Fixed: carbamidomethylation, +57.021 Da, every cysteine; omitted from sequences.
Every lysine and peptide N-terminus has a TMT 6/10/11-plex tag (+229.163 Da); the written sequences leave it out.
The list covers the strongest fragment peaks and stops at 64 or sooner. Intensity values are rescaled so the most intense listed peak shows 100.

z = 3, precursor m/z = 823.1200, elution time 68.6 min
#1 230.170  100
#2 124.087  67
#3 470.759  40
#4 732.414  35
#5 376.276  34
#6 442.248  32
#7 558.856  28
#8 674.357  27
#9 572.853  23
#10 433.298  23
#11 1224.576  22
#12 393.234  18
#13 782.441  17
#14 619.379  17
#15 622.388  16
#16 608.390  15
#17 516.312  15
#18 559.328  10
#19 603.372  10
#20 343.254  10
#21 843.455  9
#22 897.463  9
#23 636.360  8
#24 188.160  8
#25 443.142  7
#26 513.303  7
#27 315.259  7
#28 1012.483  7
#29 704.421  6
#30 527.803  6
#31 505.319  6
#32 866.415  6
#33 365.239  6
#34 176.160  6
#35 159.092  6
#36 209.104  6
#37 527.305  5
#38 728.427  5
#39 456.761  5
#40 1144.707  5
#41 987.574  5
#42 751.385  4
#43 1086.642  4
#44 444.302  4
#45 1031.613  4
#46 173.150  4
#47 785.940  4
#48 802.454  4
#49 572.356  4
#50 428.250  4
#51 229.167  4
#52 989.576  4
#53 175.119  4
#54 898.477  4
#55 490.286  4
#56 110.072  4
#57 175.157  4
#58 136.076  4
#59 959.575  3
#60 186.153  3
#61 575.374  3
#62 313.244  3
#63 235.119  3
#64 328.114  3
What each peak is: 376.276 (y1), 433.298 (y2), 619.379 (y3), 782.441 (y4), 897.463 (y5), 1224.576 (y8), 343.254 (b1), 444.302 (b2), 559.328 (b3), 674.357 (b4), 1031.613 (b5), 516.312 (b5(2+)), 1144.707 (b6), 572.853 (b6(2+)), 622.388 (b7(2+)), 728.427 (b9(2+)), 785.940 (b10(2+)), 843.455 (b11(2+)), 315.259 (a1), 328.114 (PDD internal), 443.142 (PDDD internal), 136.076 (immonium Y), 159.092 (immonium W), 230.170 (tag ion)
Likeliest peptide: LTDDKLVPDDDYWGK [almost certain, 99%]
Mods: only the fixed ones; Theoretical neutral mass: 2466.3251 Da; Precursor mass error: +5.3 ppm; Matched intensity: 49%; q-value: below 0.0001

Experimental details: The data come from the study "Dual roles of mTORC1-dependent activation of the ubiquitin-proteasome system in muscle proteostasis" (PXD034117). The sample was prepared from Mus musculus. Proteomics of mouse muscle with chronic mTORC1 stimulation through muscle-specific Tsc1 deletion, with or without PKB/Akt stimulation, compared with controls. The study tests how mTORC1 drives ubiquitin-proteasome system stimulation and muscle atrophy. Sample conditions: material: skeletal muscle. Protease: trypsin. Note that the instrument was Q Exactive HF.